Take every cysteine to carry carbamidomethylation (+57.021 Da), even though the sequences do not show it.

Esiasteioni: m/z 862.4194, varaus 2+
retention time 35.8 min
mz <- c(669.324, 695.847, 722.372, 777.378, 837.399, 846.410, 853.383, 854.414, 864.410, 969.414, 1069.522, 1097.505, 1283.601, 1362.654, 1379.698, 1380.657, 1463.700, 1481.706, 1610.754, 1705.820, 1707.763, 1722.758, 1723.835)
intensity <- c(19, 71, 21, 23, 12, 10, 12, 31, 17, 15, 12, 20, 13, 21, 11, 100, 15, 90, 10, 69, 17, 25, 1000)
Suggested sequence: IETPSVKDEMNGTFR (confidence 0.90)
Bonds covered: 6 of 14
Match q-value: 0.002
Termini: one end was not made by the enzyme
Fragment annotation:
969.414 → y8
1097.505 → y9
1283.601 → y11
1380.657 → y12
1481.706 → y13
1610.754 → y14
1362.654 → y12-18
1463.700 → y13-18
1723.835 → precursor

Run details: The analysed material came from Chryseobacterium nematophagum. Peptides were produced with trypsin as the protease. Run on timsTOF HT.